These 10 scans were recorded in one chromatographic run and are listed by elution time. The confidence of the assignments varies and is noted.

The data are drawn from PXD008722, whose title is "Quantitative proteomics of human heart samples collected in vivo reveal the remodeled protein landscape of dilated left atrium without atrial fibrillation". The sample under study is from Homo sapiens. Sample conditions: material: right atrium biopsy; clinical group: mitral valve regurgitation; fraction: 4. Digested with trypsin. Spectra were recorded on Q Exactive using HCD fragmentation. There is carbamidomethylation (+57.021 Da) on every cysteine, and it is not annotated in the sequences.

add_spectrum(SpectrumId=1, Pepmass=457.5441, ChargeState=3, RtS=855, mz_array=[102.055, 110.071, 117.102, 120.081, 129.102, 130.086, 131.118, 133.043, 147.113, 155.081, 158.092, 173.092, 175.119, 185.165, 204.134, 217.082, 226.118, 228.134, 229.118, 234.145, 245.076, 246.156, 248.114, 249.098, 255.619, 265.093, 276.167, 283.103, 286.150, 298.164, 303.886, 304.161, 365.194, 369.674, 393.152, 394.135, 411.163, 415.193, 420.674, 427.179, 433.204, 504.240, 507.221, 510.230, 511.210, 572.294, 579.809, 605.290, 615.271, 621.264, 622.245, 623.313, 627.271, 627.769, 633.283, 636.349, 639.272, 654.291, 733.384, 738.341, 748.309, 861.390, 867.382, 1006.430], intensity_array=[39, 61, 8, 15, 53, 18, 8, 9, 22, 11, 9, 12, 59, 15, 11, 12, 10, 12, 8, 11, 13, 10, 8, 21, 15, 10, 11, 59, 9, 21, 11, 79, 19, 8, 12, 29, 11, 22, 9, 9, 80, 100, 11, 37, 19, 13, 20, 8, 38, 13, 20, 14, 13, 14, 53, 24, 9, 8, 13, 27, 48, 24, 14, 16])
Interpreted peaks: no assignments
Putative peptide: none found

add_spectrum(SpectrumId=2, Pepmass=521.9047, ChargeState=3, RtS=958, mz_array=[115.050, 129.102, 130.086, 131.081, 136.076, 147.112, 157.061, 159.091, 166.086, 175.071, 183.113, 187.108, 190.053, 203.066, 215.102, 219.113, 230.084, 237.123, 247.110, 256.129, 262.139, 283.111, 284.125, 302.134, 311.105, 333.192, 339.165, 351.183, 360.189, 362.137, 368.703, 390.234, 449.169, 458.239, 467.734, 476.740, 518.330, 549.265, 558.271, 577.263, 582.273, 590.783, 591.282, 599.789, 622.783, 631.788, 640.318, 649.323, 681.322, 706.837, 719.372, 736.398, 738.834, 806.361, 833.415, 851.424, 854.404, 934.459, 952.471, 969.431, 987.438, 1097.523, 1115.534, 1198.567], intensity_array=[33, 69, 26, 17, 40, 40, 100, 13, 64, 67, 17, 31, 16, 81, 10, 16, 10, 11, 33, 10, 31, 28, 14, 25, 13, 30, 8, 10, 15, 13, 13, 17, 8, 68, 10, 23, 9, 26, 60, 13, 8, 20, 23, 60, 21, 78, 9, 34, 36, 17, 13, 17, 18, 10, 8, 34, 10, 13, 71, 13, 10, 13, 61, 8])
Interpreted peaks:
mz,ion
147.11,y1
262.14,y2
390.23,y3
518.33,y4
736.40,y5
368.70,y5 2+
851.42,y6
952.47,y7
476.74,y7 2+
1115.53,y8
558.27,y8 2+
631.79,y9 2+
681.32,y10 2+
738.83,y11 2+
203.07,b2
302.13,b3
449.17,b4
129.10,y1-H2O
130.09,y1-NH3
187.11,y3-NH3 2+
719.37,y5-NH3
360.19,y5-NH3 2+
833.42,y6-H2O
934.46,y7-H2O
467.73,y7-H2O 2+
1097.52,y8-H2O
549.27,y8-H2O 2+
1198.57,y9-CH4SO
599.79,y9-CH4SO 2+
622.78,y9-H2O 2+
649.32,y10-CH4SO 2+
706.84,y11-CH4SO 2+
284.13,b3-H2O
175.07,a2
215.10,internal DV
247.11,internal VM(ox)
283.11,internal M(ox)Y-CO
311.11,internal M(ox)Y
362.14,internal DVM(ox)
136.08,imm(Y)
159.09,imm(W)
Putative peptide: SDVM(ox)YTDW(diox)KKDK
Estimated confidence: highly likely, 90%
Calculated monoisotopic mass: 1562.6923 Da | Error: -0.0 ppm | Intensity explained: 70% | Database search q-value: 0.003

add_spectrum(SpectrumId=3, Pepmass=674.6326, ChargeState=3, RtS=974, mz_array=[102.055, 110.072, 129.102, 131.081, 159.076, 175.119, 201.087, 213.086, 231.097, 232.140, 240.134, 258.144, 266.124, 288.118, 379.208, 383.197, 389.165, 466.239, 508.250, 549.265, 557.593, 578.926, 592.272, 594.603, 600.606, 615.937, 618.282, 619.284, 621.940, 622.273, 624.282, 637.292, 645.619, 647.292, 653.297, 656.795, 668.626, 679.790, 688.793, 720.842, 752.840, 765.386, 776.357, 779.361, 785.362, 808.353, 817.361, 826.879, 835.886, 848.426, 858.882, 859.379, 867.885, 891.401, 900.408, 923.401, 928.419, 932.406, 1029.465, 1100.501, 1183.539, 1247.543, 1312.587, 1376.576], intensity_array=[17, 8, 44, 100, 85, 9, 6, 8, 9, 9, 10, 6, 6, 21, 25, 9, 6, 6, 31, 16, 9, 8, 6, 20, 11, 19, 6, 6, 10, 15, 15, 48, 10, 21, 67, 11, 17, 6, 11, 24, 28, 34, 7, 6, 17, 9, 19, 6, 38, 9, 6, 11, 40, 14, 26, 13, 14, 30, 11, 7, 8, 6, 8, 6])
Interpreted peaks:
mz,ion
175.12,y1
232.14,y2
379.21,y3
508.25,y4
637.29,y5
765.39,y6
383.20,y6 2+
1247.54,y10
1376.58,y11
688.79,y11 2+
752.84,y12 2+
817.36,y13 2+
867.89,y14 2+
578.93,y14 3+
932.41,y15 2+
621.94,y15 3+
645.62,y16 3+
159.08,b2
288.12,b3
389.17,b4
619.28,y5-H2O
848.43,y7-CH4SO
1183.54,y10-CH4SO
1312.59,y11-CH4SO
656.80,y11-CH4SO 2+
679.79,y11-H2O 2+
720.84,y12-CH4SO 2+
785.36,y13-CH4SO 2+
808.35,y13-H2O 2+
835.89,y14-CH4SO 2+
858.88,y14-H2O 2+
859.38,y14-NH3 2+
900.41,y15-CH4SO 2+
923.40,y15-H2O 2+
131.08,a2
653.30,parent-CH4SO 3+
668.63,parent-H2O 3+
201.09,internal AE
213.09,internal ET-H2O
231.10,internal ET
240.13,internal EK-H2O
258.14,internal EK
102.06,imm(E)
622.27,y15 3+ 13C
Putative peptide: SAETEKEM(diox)ATM(ox)KEEFGR
Estimated confidence: highly likely, 85%
Calculated monoisotopic mass: 2020.8718 Da | Error: +2.1 ppm | Intensity explained: 78% | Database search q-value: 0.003

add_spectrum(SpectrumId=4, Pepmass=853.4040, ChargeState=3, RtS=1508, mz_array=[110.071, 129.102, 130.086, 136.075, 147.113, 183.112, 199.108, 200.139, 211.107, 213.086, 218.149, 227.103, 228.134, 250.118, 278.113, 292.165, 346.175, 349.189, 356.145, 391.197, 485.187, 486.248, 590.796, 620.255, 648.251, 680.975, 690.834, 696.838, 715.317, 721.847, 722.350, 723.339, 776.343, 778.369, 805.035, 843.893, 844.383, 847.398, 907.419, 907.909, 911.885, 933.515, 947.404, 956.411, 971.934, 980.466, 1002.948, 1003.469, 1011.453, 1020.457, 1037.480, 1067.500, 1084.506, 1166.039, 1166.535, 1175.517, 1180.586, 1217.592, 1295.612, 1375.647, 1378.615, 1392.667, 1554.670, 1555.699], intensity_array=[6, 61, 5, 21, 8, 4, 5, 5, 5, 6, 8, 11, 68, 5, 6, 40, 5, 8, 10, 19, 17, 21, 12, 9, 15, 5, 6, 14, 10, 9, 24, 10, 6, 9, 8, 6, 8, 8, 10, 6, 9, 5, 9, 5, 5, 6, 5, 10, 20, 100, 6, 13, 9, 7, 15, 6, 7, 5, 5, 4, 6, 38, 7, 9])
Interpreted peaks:
mz,ion
147.11,y1
218.15,y2
349.19,y3
486.25,y4
715.32,y6
980.47,y8
1067.50,y9
1180.59,y10
590.80,y10 2+
1295.61,y11
1392.67,y12
696.84,y12 2+
778.37,y13 2+
907.42,y15 2+
971.93,y16 2+
1020.46,y17 2+
1084.51,y18 2+
723.34,y18 3+
1166.04,y19 2+
228.13,b2
391.20,b3
1003.47,b8
1166.54,b9
1378.62,b11
129.10,y1-H2O
130.09,y1-NH3
1375.65,y12-NH3
1011.45,y17-H2O 2+
211.11,b2-NH3
200.14,a2
847.40,parent-H2O 3+
199.11,internal PE-CO
213.09,internal PD
227.10,internal PE
250.12,internal NY-CO
278.11,internal NY
292.17,internal YK
356.15,internal PEE
485.19,internal PEEE
648.25,internal PEEEY
110.07,imm(H)
136.08,imm(Y)
Putative peptide: LNYKPEEEYPDLSKHNN(deam)HMAK
Estimated confidence: more likely than not, 65%
Competing matches: LNYKPEEEYPDLSKHN(deam)NHMAK - less likely, 35%

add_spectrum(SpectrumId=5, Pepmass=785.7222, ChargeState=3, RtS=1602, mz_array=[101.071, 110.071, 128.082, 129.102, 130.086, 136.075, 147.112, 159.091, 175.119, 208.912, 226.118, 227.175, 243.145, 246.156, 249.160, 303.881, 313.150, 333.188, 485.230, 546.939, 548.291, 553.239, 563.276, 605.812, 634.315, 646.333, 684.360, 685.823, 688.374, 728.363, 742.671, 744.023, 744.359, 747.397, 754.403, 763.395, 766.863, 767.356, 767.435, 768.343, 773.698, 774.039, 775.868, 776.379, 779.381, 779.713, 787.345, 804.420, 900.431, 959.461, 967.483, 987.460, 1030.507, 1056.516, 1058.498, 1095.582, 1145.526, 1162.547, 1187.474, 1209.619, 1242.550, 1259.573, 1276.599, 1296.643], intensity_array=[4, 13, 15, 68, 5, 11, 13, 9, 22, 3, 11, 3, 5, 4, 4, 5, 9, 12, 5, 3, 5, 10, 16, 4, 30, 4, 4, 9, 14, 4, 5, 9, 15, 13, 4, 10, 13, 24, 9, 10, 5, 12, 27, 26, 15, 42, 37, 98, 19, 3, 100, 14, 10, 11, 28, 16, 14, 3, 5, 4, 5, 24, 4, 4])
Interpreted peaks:
mz,ion
175.12,y1
333.19,y3
563.28,y5
634.32,y6
747.40,y7
804.42,y8
967.48,y9
1095.58,y10
548.29,y10 2+
1209.62,y11
1296.64,y12
787.35,b7
900.43,b8
987.46,b9
1058.50,b10
1145.53,b11
1259.57,b12
775.87,b14 2+
485.23,b9-H2O 2+
1242.55,b12-NH3
685.82,b13-NH3 2+
766.86,b14-H2O 2+
767.36,b14-NH3 2+
959.46,a9
1030.51,a10
779.38,parent-H2O 3+
779.71,parent-NH3 3+
243.15,internal NK
101.07,imm(Q)
136.08,imm(Y)
159.09,imm(W)
Putative peptide: WQRGGSDISASNKYGLATEGTR selected as M+1
Estimated confidence: almost certain, 99%
Calculated monoisotopic mass: 2353.1411 Da | Intensity explained: 66% | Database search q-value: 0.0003

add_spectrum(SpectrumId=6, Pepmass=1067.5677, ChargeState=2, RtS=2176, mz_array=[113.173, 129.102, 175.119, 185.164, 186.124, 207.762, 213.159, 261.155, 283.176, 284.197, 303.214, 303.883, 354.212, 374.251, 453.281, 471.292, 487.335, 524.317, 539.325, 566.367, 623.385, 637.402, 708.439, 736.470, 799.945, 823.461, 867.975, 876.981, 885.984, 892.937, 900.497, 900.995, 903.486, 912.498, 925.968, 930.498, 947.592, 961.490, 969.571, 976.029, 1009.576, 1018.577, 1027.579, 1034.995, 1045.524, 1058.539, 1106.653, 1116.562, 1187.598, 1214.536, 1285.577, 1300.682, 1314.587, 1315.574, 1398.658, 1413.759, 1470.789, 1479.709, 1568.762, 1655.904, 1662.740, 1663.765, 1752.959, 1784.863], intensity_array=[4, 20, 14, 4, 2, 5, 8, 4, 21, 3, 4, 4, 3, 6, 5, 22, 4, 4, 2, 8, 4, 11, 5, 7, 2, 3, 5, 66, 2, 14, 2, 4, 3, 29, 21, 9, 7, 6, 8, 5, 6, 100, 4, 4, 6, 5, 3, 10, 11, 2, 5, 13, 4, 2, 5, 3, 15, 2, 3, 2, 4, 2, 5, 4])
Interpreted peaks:
mz,ion
175.12,y1
303.21,y2
374.25,y3
487.34,y4
1214.54,y11
1285.58,y12
1398.66,y13
1568.76,y15
925.97,y18 2+
961.49,y19 2+
213.16,b2
284.20,b3
566.37,b6
623.39,b7
736.47,b8
1106.65,b12
930.50,y9-H3PO4
1045.52,y10-H3PO4
1116.56,y11-H3PO4
1187.60,y12-H3PO4
1300.68,y13-H3PO4
1413.76,y14-H3PO4
1470.79,y15-H3PO4
799.95,y16-H3PO4 2+
1655.90,y17-H3PO4
1752.96,y18-H3PO4
876.98,y18-H3PO4 2+
912.50,y19-H3PO4 2+
185.16,a2
1018.58,parent-H3PO4 2+
186.12,internal GK
283.18,internal PGK
354.21,internal APGK
453.28,internal PGKGI
Putative peptide: IVAPGKGILAADES(ph)TGSIAKR
Estimated confidence: about even, 55%
Competing matches: IVAPGKGILAADESTGS(ph)IAKR - less likely, 35%; IVAPGKGILAADEST(ph)GSIAKR - less likely, 5%

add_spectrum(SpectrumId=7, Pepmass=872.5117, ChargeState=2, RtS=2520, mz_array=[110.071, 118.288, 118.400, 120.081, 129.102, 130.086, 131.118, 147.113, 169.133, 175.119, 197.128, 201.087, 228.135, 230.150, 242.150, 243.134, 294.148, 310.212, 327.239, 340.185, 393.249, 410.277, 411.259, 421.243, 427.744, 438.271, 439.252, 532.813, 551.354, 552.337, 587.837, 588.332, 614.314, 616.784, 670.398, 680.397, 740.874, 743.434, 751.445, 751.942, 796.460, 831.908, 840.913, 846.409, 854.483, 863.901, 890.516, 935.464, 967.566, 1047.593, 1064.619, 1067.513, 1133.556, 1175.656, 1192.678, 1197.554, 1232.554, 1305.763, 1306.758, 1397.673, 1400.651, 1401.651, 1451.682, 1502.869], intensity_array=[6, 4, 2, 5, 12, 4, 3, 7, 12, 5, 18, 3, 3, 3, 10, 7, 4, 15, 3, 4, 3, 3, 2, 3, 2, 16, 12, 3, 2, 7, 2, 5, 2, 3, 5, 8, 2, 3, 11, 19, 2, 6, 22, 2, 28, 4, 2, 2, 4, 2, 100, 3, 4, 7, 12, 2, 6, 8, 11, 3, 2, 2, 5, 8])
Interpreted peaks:
mz,ion
175.12,y1
670.40,y7
854.48,y9
427.74,y9 2+
967.57,y10
1064.62,y11
532.81,y11 2+
1192.68,y12
1305.76,y13
751.45,y15 2+
243.13,b2
340.19,b3
439.25,b4
552.34,b5
680.40,b6
1047.59,y11-NH3
1175.66,y12-NH3
587.84,y12-H2O 2+
588.33,y12-NH3 2+
421.24,b4-H2O
411.26,a4
169.13,internal PV-CO
197.13,internal PV
242.15,internal LQ
310.21,internal PVL
438.27,internal PVLQ
751.94,y15 2+ 13C
1306.76,y13 13C
Putative peptide: LQ(deam)PVLQPLPSPGVGGKR
Estimated confidence: more likely than not, 70%

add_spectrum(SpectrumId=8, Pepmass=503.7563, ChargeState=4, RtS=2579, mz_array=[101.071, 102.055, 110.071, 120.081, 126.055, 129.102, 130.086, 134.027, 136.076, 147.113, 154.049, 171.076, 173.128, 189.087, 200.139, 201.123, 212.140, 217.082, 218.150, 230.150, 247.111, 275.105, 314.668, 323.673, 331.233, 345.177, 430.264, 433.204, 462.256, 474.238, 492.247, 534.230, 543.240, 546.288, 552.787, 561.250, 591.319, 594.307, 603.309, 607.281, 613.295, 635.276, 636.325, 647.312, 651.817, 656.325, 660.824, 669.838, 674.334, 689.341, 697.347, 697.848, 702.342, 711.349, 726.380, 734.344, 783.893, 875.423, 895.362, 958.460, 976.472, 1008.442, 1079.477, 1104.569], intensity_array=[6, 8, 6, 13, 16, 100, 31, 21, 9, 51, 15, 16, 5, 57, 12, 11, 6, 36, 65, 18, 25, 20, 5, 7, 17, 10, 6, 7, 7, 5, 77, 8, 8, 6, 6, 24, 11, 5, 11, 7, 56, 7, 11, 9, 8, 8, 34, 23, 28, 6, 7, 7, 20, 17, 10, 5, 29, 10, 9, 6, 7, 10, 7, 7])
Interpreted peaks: no assignments
Putative peptide: none found

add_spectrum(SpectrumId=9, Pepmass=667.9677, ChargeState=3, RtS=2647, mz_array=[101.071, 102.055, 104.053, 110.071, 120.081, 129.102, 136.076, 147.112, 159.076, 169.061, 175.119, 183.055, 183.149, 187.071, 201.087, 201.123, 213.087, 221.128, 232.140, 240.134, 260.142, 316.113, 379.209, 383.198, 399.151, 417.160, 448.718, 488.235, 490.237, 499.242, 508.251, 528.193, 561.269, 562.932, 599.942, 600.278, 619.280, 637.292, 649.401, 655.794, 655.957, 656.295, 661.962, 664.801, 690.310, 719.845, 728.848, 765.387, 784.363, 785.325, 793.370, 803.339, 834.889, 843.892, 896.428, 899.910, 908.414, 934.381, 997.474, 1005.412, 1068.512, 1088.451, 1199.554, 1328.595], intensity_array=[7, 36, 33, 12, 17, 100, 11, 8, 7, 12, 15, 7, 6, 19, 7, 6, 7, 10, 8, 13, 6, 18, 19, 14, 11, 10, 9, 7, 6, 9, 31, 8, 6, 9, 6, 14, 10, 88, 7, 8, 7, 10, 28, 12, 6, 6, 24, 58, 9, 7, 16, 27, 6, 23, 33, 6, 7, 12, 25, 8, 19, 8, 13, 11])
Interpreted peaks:
mz,ion
175.12,y1
232.14,y2
379.21,y3
508.25,y4
637.29,y5
765.39,y6
383.20,y6 2+
896.43,y7
448.72,y7 2+
997.47,y8
499.24,y8 2+
1068.51,y9
1199.55,y10
600.28,y10 2+
1328.60,y11
664.80,y11 2+
728.85,y12 2+
793.37,y13 2+
843.89,y14 2+
562.93,y14 3+
908.41,y15 2+
187.07,b2
316.11,b3
417.16,b4
803.34,b7
934.38,b8
1005.41,b9
490.24,y4-H2O
619.28,y5-H2O
655.79,y11-H2O 2+
719.85,y12-H2O 2+
784.36,y13-H2O 2+
834.89,y14-H2O 2+
169.06,b2-H2O
399.15,b4-H2O
528.19,b5-H2O
785.33,b7-H2O
1088.45,b10-H2O
159.08,a2
661.96,parent-H2O 3+
201.09,internal AE
260.14,internal MK
488.24,internal ETEK
102.06,imm(E)
104.05,imm(M)
120.08,imm(F)
656.30,y11-H2O 2+ 13C
Putative peptide: (fo)-SAETEKEMATMKEEFGR
Estimated confidence: more likely than not, 80%
Competing matches: S(fo)AETEKEMATMKEEFGR - less likely, 10%

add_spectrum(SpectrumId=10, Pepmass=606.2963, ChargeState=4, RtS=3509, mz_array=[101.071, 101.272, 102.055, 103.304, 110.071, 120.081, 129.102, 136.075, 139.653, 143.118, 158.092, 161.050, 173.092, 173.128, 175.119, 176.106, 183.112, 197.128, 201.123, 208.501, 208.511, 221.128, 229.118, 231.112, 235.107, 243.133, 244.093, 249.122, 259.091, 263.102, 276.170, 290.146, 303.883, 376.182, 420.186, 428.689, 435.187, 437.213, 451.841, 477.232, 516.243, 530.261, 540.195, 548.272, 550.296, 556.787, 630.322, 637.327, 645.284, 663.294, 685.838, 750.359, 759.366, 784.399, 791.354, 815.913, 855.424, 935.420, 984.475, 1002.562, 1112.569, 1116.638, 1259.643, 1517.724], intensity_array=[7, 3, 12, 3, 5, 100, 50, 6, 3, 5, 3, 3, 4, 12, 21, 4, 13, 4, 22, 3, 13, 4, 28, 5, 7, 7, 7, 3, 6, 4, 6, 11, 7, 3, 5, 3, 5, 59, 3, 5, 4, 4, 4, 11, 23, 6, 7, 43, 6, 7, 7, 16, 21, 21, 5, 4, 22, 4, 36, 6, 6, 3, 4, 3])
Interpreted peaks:
mz,ion
175.12,y1
290.15,y2
437.21,y3
550.30,y4
637.33,y5
784.40,y6
855.42,y7
984.48,y8
1112.57,y9
556.79,y9 2+
1259.64,y10
630.32,y10 2+
1517.72,y12
759.37,y12 2+
815.91,y13 2+
229.12,b2
376.18,b3
477.23,b4
548.27,b5
663.29,b6
791.35,b7
158.09,y1-NH3
420.19,y3-NH3
685.84,y11-H2O 2+
750.36,y12-H2O 2+
530.26,b5-H2O
645.28,b6-H2O
201.12,a2
173.09,internal TA
221.13,internal FT-CO
231.11,internal FT-H2O
235.11,internal FS
243.13,internal IE
244.09,internal DQ
249.12,internal FT
259.09,internal EE
263.10,internal DF
276.17,internal FK
435.19,internal DFTA
101.07,imm(Q)
102.06,imm(E)
120.08,imm(F)
Putative peptide: IDFTADQIEEFKEAFSLFDR selected as M+1
Estimated confidence: almost certain, 99%
Calculated monoisotopic mass: 2420.1536 Da | Intensity explained: 79% | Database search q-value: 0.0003